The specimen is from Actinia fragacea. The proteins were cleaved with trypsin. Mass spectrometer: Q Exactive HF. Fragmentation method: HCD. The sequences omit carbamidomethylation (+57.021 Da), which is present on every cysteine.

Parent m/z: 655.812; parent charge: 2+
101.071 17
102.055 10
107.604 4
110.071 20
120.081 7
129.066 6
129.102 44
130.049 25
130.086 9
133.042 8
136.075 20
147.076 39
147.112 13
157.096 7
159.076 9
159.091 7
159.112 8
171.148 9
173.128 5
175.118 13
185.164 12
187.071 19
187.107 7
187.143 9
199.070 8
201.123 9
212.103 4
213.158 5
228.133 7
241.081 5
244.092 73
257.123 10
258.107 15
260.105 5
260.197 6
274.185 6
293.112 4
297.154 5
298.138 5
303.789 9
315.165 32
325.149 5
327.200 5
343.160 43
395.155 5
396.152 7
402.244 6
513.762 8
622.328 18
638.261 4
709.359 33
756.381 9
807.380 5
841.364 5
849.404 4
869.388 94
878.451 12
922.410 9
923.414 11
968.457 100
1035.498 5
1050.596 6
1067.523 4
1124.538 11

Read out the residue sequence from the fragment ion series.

Precursor: m/z 655.812; charge: 2+; neutral mass: 1309.609 Da.

In the y series, reading runs from the C-terminus and begins at water plus a proton (19.018):
y1 175.118: +156.100 = R
y2 274.185: +99.067 = V
y3 402.244: +128.059 = Q
y5 622.328: +220.084 = perhaps G + Y (order unknown)
y6 709.359: +87.031 = S
y7 869.388: +160.029 = C(+57.02)
y8 968.457: +99.069 = V
y9 1067.523: +99.066 = V
y10 1124.538: +57.015 = G
Subtract the last y ion from the whole peptide (MH+): 186.08 = perhaps W, or A + D, or E + G (order unknown)

Reading the b ions from the N-terminus, with a proton (1.007) as the start:
b(n) 187.071: +186.064 = perhaps W, or A + D, or E + G (order unknown)
b(n) 244.092: +57.021 = G
b(n) 343.160: +99.068 = V

Together the steps give [gap 186.064]GVVCS[gap 220.084]QVR, with each open stretch written as its mass.

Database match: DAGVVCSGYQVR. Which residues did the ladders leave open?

DA accounts for the 186.064 gap (calc. 186.064).
GY accounts for the 220.084 gap (calc. 220.085).
Peptide mass: 1309.608 Da (calculated).

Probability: 0.99
Annotation: 968.457 (y(8)+), 869.388 (y(7)+), 244.092 (b(3)+), 129.102 (GV-CO internal), 343.160 (b(4)+), 709.359 (y(6)+), 315.165 (a(4)+), 136.075 (imm. Y), 187.071 (b(2)+), 622.328 (y(5)+), 101.071 (imm. Q), 175.118 (y(1)+), 1124.538 (y(10)+), 159.076 (a(2)+), 133.042 (imm. C(cam)), 228.133 (QV internal), 157.096 (GV internal), 402.244 (y(3)+), 129.066 (AG internal), 274.185 (y(2)+), 260.105 (VC internal), 327.200 (AGVV internal), 325.149 (b(4)-H2O+), 1067.523 (y(9)+)